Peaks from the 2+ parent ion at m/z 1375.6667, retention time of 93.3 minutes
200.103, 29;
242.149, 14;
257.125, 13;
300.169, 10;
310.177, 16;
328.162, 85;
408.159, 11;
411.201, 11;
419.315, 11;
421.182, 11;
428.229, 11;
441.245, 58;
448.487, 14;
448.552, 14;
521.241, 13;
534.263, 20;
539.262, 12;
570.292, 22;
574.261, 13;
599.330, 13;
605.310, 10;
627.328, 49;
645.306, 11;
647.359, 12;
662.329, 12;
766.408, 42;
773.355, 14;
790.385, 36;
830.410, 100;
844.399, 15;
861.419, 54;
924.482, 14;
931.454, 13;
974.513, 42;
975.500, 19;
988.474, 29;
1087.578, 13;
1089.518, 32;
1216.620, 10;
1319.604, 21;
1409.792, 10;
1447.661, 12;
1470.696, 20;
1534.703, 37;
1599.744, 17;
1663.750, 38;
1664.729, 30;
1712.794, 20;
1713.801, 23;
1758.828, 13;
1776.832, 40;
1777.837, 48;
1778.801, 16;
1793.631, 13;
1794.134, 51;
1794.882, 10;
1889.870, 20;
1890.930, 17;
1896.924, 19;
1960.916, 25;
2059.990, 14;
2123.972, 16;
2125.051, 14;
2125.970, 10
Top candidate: AQQLWYAIIESQTETGTPYM[Oxidation]LYK - firm
Modifications: oxidation on M20 | Share of listed intensity explained: 68% | Backbone bonds with an ion: 17 of 22 | Residues whose order the peaks leave open: A1-Q2, T13-E14, P18-Y19, M20-L21, Y22-K23
Explained peaks:
200.103, 29 = b2;
242.149, 14 = internal QL;
257.125, 13 = internal QQ;
300.169, 10 = a3;
310.177, 16 = y2;
328.162, 85 = b3;
408.159, 11 = internal PYM[Oxidation];
411.201, 11 = ?;
419.315, 11 = ?;
421.182, 11 = internal WYA;
428.229, 11 = internal QLW;
441.245, 58 = b4;
448.487, 14 = ?;
448.552, 14 = ?;
521.241, 13 = internal PYM[Oxidation]L;
534.263, 20 = ?;
539.262, 12 = ?;
570.292, 22 = y4;
574.261, 13 = ?;
599.330, 13 = a5;
605.310, 10 = ?;
627.328, 49 = b5;
645.306, 11 = ?;
647.359, 12 = ?;
662.329, 12 = ?;
766.408, 42 = y6-CH4SO;
773.355, 14 = b6-NH3;
790.385, 36 = b6;
830.410, 100 = y6;
844.399, 15 = b7-NH3;
861.419, 54 = b7;
924.482, 14 = y8-CH4SO;
931.454, 13 = y7;
974.513, 42 = b8;
975.500, 19 = ?;
988.474, 29 = y8;
1087.578, 13 = b9;
1089.518, 32 = y9;
1216.620, 10 = b10;
1319.604, 21 = y11;
1409.792, 10 = ?;
1447.661, 12 = y12;
1470.696, 20 = y13-CH4SO;
1534.703, 37 = y13;
1599.744, 17 = y14-CH4SO;
1663.750, 38 = y14;
1664.729, 30 = ?;
1712.794, 20 = ?;
1713.801, 23 = ?;
1758.828, 13 = y15-H2O;
1776.832, 40 = y15;
1777.837, 48 = y15 isotope;
1778.801, 16 = ?;
1793.631, 13 = ?;
1794.134, 51 = ?;
1794.882, 10 = ?;
1889.870, 20 = ?;
1890.930, 17 = ?;
1896.924, 19 = ?;
1960.916, 25 = ?;
2059.990, 14 = ?;
2123.972, 16 = ?;
2125.051, 14 = ?;
2125.970, 10 = ?

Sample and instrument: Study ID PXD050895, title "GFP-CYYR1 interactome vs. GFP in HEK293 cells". Sample organism: Homo sapiens. Recorded for this sample: strain: HEK293; material: cell lysate; extract: GFP-Trap affinity pull-down. Proteolysis: trypsin. Spectra from Q Exactive HF-X, fragmentation method HCD.